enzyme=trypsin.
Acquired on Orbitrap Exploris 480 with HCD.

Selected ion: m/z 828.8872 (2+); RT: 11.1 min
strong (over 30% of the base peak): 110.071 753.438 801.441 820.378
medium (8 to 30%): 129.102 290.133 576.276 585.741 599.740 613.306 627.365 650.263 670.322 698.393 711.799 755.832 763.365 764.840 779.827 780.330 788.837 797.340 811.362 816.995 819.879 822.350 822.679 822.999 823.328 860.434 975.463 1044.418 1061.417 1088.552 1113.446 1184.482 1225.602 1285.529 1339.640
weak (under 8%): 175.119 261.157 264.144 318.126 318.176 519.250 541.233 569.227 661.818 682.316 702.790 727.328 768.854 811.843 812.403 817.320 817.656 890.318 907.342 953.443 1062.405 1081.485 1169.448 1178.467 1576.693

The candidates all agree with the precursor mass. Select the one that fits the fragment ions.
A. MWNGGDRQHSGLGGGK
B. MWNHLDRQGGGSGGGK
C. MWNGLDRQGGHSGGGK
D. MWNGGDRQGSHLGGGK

B, i.e. MWNHLDRQGGGSGGGK.

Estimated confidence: 99%
Peak labels:
precursor-NH3++ 820.38
imm H 110.07
y14++ 670.32
precursor-H2O++ 819.88
y10 860.43
y1-H2O 129.10
y13++ 613.31
y11 975.46
y12 1088.55
y15++ 763.37
b6 797.34
y13 1225.60
b15++ 755.83
y14 1339.64
a2 290.13
y8 576.28
a4 541.23
y4 318.18
b4 569.23
b2 318.13
b14++ 727.33
y14-NH3++ 661.82
b7 953.44
b5 682.32
b8 1081.49
y3 261.16
y7 519.25